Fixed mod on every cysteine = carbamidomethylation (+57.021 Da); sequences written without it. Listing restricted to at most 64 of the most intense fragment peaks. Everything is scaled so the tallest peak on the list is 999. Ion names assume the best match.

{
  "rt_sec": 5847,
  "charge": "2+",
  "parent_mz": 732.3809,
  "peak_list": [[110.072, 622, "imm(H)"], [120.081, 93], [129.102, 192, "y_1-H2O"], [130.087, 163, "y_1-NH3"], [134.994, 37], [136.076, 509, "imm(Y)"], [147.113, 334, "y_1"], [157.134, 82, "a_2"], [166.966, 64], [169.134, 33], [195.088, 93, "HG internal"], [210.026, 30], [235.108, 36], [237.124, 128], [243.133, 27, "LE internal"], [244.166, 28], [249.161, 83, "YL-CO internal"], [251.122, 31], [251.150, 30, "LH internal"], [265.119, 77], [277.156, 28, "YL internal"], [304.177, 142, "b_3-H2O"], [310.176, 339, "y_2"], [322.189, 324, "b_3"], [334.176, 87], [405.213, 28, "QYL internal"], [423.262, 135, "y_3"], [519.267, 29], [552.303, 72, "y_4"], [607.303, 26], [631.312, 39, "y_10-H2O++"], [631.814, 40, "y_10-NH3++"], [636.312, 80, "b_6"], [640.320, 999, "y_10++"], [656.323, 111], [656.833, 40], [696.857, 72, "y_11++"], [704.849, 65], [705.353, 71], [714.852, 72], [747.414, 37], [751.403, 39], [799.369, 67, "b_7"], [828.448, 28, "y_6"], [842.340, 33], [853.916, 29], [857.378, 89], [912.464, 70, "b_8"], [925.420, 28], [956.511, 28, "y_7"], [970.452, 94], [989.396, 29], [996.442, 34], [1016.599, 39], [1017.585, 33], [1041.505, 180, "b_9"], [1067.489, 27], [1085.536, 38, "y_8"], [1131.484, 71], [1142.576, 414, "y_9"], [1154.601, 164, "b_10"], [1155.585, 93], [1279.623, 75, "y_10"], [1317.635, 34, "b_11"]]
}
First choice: ALHGEQYLELYK (very strong)
Source protein: Peroxisomal multifunctional enzyme type 2 (Hsd17b4, P51660)
Organism: Mus musculus
Neutral mass: 1462.747 Da
Order not shown by the fragments: none

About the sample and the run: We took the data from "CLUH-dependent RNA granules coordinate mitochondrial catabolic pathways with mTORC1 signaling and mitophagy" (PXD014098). The sample was obtained from Mus musculus. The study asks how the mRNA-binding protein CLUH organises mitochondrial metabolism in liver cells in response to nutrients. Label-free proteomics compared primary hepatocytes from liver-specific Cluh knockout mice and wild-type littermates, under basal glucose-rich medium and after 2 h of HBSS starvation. Sample conditions: material: primary hepatocytes; genotype: liver-specific Cluh knockout. Proteins were digested with trypsin. Peptides were fragmented with HCD and the spectra were recorded on Q Exactive.